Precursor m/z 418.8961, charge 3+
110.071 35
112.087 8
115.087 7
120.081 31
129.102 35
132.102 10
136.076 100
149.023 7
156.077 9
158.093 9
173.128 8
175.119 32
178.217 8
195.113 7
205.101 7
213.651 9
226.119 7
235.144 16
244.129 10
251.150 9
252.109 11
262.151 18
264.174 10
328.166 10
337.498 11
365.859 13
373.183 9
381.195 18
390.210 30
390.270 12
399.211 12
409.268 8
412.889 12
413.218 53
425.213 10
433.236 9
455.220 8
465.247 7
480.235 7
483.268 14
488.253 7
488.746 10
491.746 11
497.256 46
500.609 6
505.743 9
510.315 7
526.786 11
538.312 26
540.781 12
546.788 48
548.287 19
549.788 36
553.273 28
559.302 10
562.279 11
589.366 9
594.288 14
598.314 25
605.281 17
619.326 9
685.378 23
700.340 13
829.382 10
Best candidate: RIREFYQSR - near certain
Formula: C55H87N19O15; Theoretical neutral mass: 1253.6629 Da; Precursor error: +2.8 ppm; Cleavages seen: 7 of 8; From protein: Polycomb group RING finger protein 1 (PCGF1, Q9BSM1); Protein's organism: Homo sapiens
Fragment assignments:
110.071 35 n/a
112.087 8 imm R-NH3
115.087 7 n/a
120.081 31 imm F
129.102 35 n/a
132.102 10 n/a
136.076 100 imm Y
149.023 7 n/a
156.077 9 n/a
158.093 9 y1-NH3
173.128 8 n/a
175.119 32 y1
178.217 8 n/a
195.113 7 n/a
205.101 7 n/a
213.651 9 b3++
226.119 7 n/a
235.144 16 n/a
244.129 10 n/a
251.150 9 n/a
252.109 11 n/a
262.151 18 y2
264.174 10 n/a
328.166 10 n/a
337.498 11 n/a
365.859 13 n/a
373.183 9 y3-NH3
381.195 18 n/a
390.210 30 y3
390.270 12 n/a
399.211 12 n/a
409.268 8 b3-NH3
412.889 12 precursor-H2O+++
413.218 53 precursor-NH3+++
425.213 10 n/a
433.236 9 b6++
455.220 8 n/a
465.247 7 n/a
480.235 7 n/a
483.268 14 n/a
488.253 7 n/a
488.746 10 n/a
491.746 11 n/a
497.256 46 n/a
500.609 6 n/a
505.743 9 n/a
510.315 7 n/a
526.786 11 n/a
538.312 26 b4-NH3
540.781 12 b8++
546.788 48 n/a
548.287 19 n/a
549.788 36 y8++
553.273 28 y4
559.302 10 n/a
562.279 11 n/a
589.366 9 n/a
594.288 14 n/a
598.314 25 n/a
605.281 17 n/a
619.326 9 n/a
685.378 23 b5-NH3
700.340 13 y5
829.382 10 y6

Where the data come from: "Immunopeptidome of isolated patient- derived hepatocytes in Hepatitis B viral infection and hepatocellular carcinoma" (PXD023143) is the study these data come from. The analysed material came from Homo sapiens. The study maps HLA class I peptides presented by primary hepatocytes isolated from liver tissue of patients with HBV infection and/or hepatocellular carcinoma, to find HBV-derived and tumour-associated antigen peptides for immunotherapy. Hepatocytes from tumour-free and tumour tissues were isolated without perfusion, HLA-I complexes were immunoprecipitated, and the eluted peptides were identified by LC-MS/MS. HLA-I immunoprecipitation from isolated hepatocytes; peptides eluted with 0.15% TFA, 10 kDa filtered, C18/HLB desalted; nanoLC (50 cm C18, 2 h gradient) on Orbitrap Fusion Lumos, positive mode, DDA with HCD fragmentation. Sample details: extract: HLA-I bound peptides (immunoprecipitation). The peptides went into the measurement without being digested by a protease. Spectra were acquired by HCD fragmentation; the instrument was Orbitrap Fusion Lumos.